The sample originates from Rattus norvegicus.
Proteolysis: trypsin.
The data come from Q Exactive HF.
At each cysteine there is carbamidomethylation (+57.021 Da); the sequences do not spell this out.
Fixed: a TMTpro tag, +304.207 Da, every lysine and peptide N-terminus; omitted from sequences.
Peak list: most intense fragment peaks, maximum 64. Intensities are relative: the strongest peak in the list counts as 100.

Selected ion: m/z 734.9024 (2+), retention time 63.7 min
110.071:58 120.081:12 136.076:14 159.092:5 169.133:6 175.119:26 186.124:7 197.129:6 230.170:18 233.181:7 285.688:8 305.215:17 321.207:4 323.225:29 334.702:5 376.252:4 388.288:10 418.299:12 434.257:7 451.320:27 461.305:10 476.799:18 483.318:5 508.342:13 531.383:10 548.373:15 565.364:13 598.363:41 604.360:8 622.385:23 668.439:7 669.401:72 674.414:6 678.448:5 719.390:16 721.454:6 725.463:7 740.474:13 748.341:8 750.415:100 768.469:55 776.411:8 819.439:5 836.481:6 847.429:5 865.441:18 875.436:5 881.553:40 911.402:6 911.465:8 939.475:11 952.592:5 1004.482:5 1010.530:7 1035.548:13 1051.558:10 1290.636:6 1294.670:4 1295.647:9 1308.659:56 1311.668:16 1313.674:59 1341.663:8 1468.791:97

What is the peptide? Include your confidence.
1. EGLN(deam)GYLIER (near certain)

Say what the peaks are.
750.415 is y6+ | 1468.791 is prec+ | 175.119 is y1+ | 865.441 is y7+ | 305.215 is tag ion | 719.390 is b4+ | 136.076 is imm. Y | 1035.548 is y9+ | 939.475 is b6+ | 776.411 is b5+ | 604.360 is b3+ | 434.257 is b1+ | 847.429 is y7-H2O+

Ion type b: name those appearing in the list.
b1, b3, b4, b5 and b6.

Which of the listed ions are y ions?
y1, y6, y7 and y9.